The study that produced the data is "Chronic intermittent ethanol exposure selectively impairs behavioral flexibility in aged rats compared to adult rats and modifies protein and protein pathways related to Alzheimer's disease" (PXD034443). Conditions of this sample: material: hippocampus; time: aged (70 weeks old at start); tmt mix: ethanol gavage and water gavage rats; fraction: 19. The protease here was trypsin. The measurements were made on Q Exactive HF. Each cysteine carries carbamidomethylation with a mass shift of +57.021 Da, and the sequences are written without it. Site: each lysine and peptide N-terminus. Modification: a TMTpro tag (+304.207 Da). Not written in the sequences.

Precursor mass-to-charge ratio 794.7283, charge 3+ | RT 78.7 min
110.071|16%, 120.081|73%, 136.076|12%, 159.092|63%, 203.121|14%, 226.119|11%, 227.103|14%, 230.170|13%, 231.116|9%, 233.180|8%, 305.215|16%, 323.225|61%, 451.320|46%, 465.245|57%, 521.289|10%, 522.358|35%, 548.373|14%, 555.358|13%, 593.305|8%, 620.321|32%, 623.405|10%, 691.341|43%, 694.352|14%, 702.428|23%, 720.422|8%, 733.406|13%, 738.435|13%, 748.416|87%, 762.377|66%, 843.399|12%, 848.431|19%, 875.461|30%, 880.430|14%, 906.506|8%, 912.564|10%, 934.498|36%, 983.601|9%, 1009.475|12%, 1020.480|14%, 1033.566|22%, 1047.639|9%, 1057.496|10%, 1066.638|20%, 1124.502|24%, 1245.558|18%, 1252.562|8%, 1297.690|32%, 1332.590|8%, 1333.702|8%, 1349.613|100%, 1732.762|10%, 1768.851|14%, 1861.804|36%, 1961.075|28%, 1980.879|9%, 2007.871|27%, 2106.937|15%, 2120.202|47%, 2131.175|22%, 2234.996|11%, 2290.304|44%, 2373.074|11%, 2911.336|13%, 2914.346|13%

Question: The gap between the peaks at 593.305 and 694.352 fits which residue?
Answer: gap=101.047; residue=threonine (T); residue mass=101.048

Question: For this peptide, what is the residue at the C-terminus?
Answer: Arginine, symbol R.

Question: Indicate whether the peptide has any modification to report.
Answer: No, none.

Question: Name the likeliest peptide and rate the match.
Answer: TDQVWVPQDEWTGYTPR, 99%

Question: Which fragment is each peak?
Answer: Y immonium (136.076), W immonium (159.092), whole tag (305.215), b2 (521.289), y5 (593.305), y6 (694.352), a4 (720.422), b4 (748.416), y7 (880.430), a5 (906.506), b5 (934.498), y8 (1009.475), b6 (1033.566), y9 (1124.502), y10 (1252.562), y11-NH3 (1332.590), y11 (1349.613)